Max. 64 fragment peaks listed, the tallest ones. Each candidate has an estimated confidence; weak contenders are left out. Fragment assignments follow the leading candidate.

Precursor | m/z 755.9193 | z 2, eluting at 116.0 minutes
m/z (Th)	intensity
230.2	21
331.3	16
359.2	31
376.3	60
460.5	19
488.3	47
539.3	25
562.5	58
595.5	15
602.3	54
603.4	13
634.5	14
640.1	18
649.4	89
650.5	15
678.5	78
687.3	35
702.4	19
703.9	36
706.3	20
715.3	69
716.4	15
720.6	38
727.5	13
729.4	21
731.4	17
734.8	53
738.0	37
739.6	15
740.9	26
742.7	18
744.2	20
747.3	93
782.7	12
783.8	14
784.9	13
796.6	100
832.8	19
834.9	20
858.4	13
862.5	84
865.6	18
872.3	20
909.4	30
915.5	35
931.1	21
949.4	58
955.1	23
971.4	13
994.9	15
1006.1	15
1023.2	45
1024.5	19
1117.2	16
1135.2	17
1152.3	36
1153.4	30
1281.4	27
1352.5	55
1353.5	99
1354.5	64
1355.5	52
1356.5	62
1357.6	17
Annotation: 796.6 [y4], 747.3 [prec-H2O²⁺], 649.4 [y3], 862.5 [b5], 715.3 [b4], 376.3 [y1], 562.5 [y2], 949.4 [b6], 602.3 [b3], 488.3 [b2], 359.2 [b1], 909.4 [y5], 331.3 [a1], 716.4 [b4 isotope], 650.5 [y3 isotope], 603.4 [b3 isotope]
Plausible peptides:
* (tmt)-EENLFSWK(tmt), 0.99
Precursor error: +0.5 ppm; Intensity explained: 38%; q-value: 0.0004; Protein: Coilin (COIL, P38432)

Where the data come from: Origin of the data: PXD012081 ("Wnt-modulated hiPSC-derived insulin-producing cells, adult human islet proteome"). The sample under study is from Homo sapiens. Peptides were generated by digestion with trypsin. Peptides were fragmented with CID and the spectra were recorded on Orbitrap Fusion. Fragment m/z values are accurate only to about 0.5.